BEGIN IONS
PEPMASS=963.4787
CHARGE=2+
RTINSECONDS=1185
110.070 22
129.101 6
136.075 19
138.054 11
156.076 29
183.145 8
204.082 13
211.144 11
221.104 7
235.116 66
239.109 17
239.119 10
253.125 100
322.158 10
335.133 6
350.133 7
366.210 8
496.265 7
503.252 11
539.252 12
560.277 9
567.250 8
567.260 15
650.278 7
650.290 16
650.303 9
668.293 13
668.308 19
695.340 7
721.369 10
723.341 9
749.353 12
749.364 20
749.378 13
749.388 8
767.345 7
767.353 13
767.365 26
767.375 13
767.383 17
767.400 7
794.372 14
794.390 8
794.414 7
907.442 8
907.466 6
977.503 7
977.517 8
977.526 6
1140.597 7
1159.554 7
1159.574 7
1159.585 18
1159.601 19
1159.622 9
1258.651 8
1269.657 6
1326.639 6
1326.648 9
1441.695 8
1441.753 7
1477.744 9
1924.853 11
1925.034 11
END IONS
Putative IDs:
- GDGVTHTVPIYEGYALPH | 99%
PTMs: none; Elemental formula: C88H128N22O27; Mass error: +5.7 ppm; Intensity explained: 48%; Backbone bonds with an ion: 9 of 17; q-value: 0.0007; Observed mass: 1924.943 Da; Order not shown by the fragments: G1-H6, P9-I10, E12-G13, Y14-A15
What each peak is:
- H immonium, 110.070
- Y immonium, 136.075
- y1, 156.076
- y2-H2O, 235.116
- y2, 253.125
- int(YEG), 350.133
- y3, 366.210
- int(PIYE), 503.252
- a6, 539.252
- int(PIYEG), 560.277
- b6, 567.250
- b7-H2O, 650.290
- b7, 668.293
- int(PIYEGY), 723.341
- b8-H2O, 749.353
- b8, 767.365
- b10, 977.503
- b11, 1140.597
- y10, 1159.574
- y11, 1258.651
- b13, 1326.639

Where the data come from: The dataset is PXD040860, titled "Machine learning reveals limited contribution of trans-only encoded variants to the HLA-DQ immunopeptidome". This one is from Homo sapiens. Enzyme field: none; sample not digested. The instrument was TripleTOF 5600.